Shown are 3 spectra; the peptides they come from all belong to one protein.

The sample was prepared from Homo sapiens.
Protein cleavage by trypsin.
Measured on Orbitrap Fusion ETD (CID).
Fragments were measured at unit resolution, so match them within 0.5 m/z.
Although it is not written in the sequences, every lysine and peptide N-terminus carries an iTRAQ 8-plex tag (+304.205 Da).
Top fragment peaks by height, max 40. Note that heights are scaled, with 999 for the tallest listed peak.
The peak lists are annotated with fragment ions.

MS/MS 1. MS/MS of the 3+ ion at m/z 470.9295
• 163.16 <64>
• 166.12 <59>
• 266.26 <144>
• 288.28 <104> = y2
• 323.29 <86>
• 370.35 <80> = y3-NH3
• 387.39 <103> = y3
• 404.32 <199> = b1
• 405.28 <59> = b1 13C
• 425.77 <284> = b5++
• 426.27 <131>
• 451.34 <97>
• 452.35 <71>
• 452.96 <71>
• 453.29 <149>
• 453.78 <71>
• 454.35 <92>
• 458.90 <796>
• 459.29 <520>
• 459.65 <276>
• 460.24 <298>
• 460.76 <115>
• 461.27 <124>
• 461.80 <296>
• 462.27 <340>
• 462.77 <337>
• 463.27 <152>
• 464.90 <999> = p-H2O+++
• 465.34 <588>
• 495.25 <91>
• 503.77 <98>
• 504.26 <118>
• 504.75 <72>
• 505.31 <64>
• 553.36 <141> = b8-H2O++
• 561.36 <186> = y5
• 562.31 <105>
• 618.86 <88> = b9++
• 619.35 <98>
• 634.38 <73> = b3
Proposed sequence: VTEDTSSVLR
Reliability: near certain, 99%
Other possibilities: n/a

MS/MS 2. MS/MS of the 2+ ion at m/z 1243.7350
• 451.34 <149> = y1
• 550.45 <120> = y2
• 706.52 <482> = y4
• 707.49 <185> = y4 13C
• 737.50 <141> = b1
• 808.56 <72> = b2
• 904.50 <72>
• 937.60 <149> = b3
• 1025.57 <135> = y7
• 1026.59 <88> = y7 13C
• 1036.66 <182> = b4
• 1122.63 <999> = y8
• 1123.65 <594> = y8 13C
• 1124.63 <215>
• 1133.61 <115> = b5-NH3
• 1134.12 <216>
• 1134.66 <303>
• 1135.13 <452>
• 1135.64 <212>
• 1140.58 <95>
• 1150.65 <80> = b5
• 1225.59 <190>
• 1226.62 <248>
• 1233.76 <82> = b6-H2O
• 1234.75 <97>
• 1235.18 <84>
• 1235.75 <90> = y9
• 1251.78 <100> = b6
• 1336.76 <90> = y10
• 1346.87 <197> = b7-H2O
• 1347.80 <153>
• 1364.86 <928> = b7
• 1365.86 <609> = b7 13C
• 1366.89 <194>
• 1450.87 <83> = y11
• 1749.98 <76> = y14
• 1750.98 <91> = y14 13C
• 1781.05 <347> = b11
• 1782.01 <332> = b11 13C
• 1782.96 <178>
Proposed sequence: KAEVNTIPGFDGVVK
Reliability: near certain, 99%
Other possibilities: n/a

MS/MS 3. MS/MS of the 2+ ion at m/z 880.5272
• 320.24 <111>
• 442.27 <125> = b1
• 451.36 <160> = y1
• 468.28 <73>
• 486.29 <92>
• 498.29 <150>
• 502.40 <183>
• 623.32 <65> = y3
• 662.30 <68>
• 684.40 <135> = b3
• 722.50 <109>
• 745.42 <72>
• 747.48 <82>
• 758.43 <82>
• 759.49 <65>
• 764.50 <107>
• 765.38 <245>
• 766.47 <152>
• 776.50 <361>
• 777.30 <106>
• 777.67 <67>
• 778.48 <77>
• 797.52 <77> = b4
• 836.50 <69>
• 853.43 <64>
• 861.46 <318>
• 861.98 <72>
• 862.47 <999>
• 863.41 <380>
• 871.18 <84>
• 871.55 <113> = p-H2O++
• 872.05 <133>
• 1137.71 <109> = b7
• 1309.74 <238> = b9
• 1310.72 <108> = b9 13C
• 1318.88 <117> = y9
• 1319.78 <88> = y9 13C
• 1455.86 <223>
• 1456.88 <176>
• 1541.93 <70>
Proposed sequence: HIEIQVLGDK
Reliability: near certain, 99%
Other possibilities: n/a

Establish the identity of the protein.
Propionyl-CoA carboxylase alpha chain, mitochondrial (PCCA, P05165).

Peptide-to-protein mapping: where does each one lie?
KAEVNTIPGFDGVVK (186-200), HIEIQVLGDK (269-278), VTEDTSSVLR (654-663).

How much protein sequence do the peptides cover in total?
A total of 35 of 728 residues (5%).